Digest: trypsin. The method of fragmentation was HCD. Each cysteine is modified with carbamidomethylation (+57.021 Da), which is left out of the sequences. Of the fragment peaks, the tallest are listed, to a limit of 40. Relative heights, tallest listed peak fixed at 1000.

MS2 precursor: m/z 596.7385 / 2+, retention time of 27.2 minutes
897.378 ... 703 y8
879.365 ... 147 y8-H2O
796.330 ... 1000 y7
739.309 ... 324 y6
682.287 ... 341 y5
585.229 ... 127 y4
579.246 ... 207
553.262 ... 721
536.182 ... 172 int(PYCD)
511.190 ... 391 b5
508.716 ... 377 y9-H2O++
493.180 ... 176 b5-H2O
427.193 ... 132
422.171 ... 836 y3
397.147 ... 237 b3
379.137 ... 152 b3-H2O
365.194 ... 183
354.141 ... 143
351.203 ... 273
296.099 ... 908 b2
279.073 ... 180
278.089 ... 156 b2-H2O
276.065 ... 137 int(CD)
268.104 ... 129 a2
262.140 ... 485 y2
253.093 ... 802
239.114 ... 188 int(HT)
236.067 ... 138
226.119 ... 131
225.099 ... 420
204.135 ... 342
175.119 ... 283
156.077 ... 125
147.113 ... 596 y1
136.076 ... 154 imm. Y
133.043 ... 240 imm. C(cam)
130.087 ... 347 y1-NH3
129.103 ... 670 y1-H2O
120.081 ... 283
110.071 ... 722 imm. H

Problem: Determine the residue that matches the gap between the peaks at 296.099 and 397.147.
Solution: gap=101.048; residue=threonine (T); residue mass=101.048

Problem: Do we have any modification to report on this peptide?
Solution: Yes. Modification(s): carbamylation on the N-terminus.

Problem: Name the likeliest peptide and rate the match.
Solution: [Carbamyl]-DHTGGPYCDK (very high)